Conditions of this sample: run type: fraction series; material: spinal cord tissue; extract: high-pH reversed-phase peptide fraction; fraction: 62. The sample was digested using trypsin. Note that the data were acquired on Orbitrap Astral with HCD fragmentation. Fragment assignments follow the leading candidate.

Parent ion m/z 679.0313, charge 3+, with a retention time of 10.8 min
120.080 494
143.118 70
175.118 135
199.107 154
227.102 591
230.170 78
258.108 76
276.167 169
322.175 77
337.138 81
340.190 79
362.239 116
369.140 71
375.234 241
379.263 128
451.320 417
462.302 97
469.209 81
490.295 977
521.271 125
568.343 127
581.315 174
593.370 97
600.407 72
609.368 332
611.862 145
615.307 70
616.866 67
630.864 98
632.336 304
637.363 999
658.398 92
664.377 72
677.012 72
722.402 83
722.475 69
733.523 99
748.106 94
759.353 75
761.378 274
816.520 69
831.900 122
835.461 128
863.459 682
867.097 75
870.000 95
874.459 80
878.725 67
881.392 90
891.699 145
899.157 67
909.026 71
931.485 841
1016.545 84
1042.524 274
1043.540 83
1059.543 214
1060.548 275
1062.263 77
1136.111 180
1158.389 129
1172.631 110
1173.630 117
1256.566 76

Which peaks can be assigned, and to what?
175.12 -> y1 +R | 276.17 -> y2 +T | 375.23 -> y3 +V | 632.34 -> y5 +QE | 761.38 -> y6 +E | 874.46 -> y7 +L | 931.49 -> y8 +G | 1059.54 -> y9 +Q | 1172.63 -> y10 +L | 362.24 -> b1 +[TMTpro]-G | 490.30 -> b2 +Q | 637.36 -> b3 +F | 863.46 -> b5 +PE | 615.31 -> y5-17 | 1042.52 -> y9-17 | 521.27 -> y9-18^2 | 462.30 -> a2 | 609.37 -> a3 | 835.46 -> a5 | 199.11 -> PE-28 internal | 227.10 -> PE internal | 258.11 -> EQ internal | 120.08 -> immonium F | 1060.55 -> y9 iso1 | 1173.63 -> y10 iso1

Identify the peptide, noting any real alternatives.
[TMTpro]-GQFPELQGLEQEVTR
ID confidence: 99%

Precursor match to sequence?
The calculated m/z is 679.0308, so the error is +0.7 ppm.

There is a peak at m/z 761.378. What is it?
The peak at m/z 761.378 is assigned to y6, which represents the last 6 residues (EQEVTR), charge 1+.

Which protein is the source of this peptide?
Rho family-interacting cell polarization regulator 1 (RIPOR1, Q6ZS17), residues 810 to 824.

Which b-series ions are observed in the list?
b1, b2, b3 and b5.